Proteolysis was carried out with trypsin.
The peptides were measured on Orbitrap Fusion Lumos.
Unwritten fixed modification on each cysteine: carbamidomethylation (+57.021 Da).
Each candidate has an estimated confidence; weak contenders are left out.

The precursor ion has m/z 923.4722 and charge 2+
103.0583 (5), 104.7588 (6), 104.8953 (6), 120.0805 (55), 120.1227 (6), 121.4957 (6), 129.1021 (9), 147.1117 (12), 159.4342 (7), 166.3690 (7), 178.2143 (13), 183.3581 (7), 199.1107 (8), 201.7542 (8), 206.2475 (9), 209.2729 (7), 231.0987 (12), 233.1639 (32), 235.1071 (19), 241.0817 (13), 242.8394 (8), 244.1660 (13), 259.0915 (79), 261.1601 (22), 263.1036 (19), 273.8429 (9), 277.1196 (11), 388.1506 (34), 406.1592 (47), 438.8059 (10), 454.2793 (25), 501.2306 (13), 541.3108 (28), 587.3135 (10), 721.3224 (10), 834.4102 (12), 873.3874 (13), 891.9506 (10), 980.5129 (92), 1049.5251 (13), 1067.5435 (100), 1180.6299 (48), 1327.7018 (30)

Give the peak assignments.
- 1067.5435: y10
- 980.5129: y9
- 259.0915: b2
- 120.0805: imm F
- 1180.6299: y11
- 406.1592: b3
- 388.1506: b3-H2O
- 233.1639: int FL-CO
- 1327.7018: y12
- 541.3108: y5
- 454.2793: y4
- 261.1601: int FL
- 241.0817: b2-H2O
- 1049.5251: y10-H2O
- 501.2306: b4-H2O
- 147.1117: y1
- 231.0987: a2
- 277.1196: int EF
- 129.1021: y1-H2O

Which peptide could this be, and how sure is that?
EEFLFLSPNLDSHGLK
P(correct): 0.99